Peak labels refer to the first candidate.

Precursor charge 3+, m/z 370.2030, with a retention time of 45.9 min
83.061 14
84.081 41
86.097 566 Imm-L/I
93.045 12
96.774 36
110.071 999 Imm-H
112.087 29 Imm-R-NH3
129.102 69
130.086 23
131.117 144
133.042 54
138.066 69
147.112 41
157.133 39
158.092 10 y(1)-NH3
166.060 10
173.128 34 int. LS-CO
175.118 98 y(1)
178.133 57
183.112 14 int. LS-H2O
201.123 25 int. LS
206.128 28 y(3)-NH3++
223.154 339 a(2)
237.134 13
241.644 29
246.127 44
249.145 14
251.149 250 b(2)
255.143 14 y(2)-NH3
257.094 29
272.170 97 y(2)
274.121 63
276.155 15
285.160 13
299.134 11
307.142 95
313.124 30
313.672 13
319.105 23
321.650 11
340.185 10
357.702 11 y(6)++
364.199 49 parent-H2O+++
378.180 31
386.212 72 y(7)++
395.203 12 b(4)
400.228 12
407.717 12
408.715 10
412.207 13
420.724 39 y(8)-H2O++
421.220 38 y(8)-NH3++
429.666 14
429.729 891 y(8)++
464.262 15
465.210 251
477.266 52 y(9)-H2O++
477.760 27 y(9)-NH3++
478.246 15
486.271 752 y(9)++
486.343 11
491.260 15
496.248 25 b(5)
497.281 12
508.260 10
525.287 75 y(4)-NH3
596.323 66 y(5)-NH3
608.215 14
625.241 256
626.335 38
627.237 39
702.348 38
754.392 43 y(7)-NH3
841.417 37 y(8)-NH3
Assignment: HLSGTANRPR (99%)
Mods: none
Formula: C45H77N19O14
Precursor error: -2.3 ppm
Precursor neutral mass: 1107.587 Da
Residues whose order the peaks leave open: A6-R8

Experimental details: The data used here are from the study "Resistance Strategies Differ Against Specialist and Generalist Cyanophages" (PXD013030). Sample conditions: organism: Synechococcus; treatment: cyanophage infection. Proteolysis was carried out with trypsin. Peptides were fragmented with HCD and the spectra were recorded on Q Exactive.